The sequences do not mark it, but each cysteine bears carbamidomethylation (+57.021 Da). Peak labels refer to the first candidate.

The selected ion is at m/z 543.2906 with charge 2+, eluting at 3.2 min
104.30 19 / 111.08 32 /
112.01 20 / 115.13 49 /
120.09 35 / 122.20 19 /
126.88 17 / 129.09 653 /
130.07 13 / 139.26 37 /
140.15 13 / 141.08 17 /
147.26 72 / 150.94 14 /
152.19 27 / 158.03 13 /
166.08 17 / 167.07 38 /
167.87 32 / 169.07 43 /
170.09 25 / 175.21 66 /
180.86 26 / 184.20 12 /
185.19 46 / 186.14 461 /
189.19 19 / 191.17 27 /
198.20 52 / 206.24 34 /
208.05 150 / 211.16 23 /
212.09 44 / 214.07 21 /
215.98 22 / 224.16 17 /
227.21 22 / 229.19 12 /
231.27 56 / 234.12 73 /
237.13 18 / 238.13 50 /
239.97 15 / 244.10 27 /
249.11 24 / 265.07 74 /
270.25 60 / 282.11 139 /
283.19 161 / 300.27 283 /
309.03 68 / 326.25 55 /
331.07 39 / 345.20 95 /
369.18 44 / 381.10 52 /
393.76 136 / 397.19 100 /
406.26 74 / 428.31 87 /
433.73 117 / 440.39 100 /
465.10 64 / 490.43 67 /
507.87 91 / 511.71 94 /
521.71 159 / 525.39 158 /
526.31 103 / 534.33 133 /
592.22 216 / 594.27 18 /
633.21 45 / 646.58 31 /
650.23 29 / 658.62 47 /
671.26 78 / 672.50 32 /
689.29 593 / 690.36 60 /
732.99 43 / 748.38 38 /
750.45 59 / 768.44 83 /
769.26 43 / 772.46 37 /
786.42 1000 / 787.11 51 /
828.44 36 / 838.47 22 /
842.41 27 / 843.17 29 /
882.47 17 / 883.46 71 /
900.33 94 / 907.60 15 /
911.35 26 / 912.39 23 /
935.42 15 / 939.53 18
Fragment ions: y2 234.12; y3 381.10; y5 592.22; y6 689.29; y6²⁺ 345.20; y7 786.42; y7²⁺ 393.76; y8 900.33; b2 186.14; b3 300.27; b4 397.19; y1-H2O 129.09; y6-H2O 671.26; y7-H2O 768.44; y8-NH3 883.46; b2-NH3 169.07; b3-H2O 282.11; b3-NH3 283.19; a4 369.18; precursor-H2O²⁺ 534.33; imm F 120.09; y6 M+1 690.36
Leading candidate: GKNPPPNFSK - 99%
Elemental formula: C49H76N14O14; Calculated monoisotopic mass: 1084.5665 Da; Mass error: +0.1 ppm; Explained intensity: 58%; Bonds covered: 6 of 9; Observed mass: 1084.567 Da; Residues whose order the peaks leave open: G1-K2, P6-N7, S9-K10

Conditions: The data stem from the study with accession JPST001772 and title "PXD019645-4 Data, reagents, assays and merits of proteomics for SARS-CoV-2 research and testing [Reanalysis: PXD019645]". The sample was digested using trypsin. For these measurements the instrument was Orbitrap Fusion Lumos. MS2 resolution: low (0.5 m/z tolerance).